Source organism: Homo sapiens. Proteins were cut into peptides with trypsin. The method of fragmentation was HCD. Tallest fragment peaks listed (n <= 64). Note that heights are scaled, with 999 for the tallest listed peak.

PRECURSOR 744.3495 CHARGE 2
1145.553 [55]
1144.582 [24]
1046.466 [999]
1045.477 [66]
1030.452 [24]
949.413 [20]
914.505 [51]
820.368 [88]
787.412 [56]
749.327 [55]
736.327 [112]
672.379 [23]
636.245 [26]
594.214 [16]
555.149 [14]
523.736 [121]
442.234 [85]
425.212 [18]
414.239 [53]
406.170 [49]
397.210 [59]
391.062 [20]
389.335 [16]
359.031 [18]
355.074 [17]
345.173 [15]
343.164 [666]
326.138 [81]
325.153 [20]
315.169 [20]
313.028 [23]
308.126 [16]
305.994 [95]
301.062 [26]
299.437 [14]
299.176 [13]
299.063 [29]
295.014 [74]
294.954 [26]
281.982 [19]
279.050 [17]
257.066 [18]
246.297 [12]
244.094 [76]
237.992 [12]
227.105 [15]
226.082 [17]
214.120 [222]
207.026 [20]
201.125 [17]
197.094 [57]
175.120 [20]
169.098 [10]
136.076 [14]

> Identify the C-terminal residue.
The residue is arginine (R).

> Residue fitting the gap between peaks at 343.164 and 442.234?
The distance between the peaks is 99.070, which fits the residue mass of valine (V), 99.068.

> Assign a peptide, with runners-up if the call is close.
VNEVPEALC[Carbamidomethyl]EN[Deamidated]GR (confidence 99%)

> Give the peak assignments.
175.120: y1
197.094: b2-NH3
214.120: b2
226.082: NE-H2O internal
227.105: PE internal
244.094: NE internal
315.169: a3
325.153: b3-H2O
326.138: b3-NH3
343.164: b3
397.210: VPEA internal
414.239: a4
442.234: b4
523.736: y9(2+)
636.245: y5
749.327: y6
820.368: y7
949.413: y8
1046.466: y9